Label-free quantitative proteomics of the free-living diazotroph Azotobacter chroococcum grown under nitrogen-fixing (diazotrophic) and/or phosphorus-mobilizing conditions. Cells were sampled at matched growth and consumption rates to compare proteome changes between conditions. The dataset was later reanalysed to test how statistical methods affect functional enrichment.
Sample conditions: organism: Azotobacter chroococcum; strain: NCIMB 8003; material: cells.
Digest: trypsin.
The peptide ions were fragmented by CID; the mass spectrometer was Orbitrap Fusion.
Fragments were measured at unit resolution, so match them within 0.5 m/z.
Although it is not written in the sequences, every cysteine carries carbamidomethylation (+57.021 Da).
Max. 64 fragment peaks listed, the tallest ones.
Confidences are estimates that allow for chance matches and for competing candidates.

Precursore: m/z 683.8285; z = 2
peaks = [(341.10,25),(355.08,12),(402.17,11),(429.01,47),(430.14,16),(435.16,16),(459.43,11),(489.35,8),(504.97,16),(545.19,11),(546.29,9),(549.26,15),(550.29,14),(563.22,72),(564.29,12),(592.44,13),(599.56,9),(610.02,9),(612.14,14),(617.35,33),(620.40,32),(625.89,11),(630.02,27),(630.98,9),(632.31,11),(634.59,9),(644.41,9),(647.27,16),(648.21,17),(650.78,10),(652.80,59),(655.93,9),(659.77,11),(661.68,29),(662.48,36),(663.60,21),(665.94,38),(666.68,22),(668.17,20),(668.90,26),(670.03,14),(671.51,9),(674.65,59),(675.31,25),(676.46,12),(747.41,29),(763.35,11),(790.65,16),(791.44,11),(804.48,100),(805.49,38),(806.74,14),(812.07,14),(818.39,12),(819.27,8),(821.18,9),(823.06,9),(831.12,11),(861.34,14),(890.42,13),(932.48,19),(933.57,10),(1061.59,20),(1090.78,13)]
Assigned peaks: 402.17 is b3, 435.16 is y4, 545.19 is y6-H2O, 549.26 is b4, 563.22 is y6, 564.29 is y6+i, 592.44 is a5, 617.35 is b12^2, 620.40 is b5, 674.65 is p-H2O^2, 747.41 is y8, 804.48 is b7, 805.49 is b7+i, 818.39 is y9, 932.48 is b9, 933.57 is b9+i, 1061.59 is b10
Assignment: LKCFAAIGAEGDD, 99%
Molecular formula: C58H91N15O21S
Calculated monoisotopic mass: 1365.6235 Da
Bond coverage: 7 of 12
Neutral mass: 1365.642 Da
Order taken from the database: L1-C3, A6-I7, G8-A9, G11-D12